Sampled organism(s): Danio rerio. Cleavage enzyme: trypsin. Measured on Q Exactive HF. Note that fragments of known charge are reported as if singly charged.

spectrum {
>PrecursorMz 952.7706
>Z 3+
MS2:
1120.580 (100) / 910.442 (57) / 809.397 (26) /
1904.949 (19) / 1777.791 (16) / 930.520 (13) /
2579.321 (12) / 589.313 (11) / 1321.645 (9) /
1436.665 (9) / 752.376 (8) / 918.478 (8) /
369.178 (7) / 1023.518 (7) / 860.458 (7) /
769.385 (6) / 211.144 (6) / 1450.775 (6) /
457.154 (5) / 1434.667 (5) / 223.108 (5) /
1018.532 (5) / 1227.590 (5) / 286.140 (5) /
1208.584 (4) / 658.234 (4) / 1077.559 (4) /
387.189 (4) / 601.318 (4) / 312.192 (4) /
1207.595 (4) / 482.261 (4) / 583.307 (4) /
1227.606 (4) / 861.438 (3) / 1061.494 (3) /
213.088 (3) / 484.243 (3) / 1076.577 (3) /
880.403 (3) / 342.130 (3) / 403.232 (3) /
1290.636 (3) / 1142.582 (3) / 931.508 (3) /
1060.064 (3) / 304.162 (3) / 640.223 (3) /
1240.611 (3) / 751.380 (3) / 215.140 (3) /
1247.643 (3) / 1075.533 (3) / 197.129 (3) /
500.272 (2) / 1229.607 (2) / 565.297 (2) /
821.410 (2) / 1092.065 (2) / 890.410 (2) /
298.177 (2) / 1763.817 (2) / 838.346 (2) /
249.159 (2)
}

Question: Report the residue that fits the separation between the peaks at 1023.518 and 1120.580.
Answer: With a residue mass of 97.053, proline (P) matches the gap of 97.062.

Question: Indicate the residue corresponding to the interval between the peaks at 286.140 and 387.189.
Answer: The residue matching the gap of 101.049 is threonine (T), residue mass 101.048.

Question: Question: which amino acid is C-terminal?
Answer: Arginine (R).

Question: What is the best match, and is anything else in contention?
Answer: DAVTLTWYEPDEDGGSPITGYWVER
Confidence: 99%

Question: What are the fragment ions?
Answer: 304.162 -> y2 +ER, 403.232 -> y3 +V, 589.313 -> y4 +W, 752.376 -> y5 +Y, 809.397 -> y6 +G, 910.442 -> y7 +T, 1023.518 -> y8 +I, 1120.580 -> y9 +P, 1207.595 -> y10 +S, 1321.645 -> y12 +GG, 1436.665 -> y13 +D, 1777.791 -> y16 +PDE, 286.140 -> b3 +DAV, 387.189 -> b4 +T, 500.272 -> b5 +L, 601.318 -> b6 +T, 880.403 -> y16-H2O++, 369.178 -> b4-H2O, 482.261 -> b5-H2O, 583.307 -> b6-H2O, 769.385 -> b7-H2O, 1061.494 -> b9-H2O, 197.129 -> TL-H2O internal, 211.144 -> PI internal, 213.088 -> PD internal, 215.140 -> TL internal, 298.177 -> SPI internal, 312.192 -> PIT internal, 342.130 -> EPD internal, 457.154 -> PDED internal

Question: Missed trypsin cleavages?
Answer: No.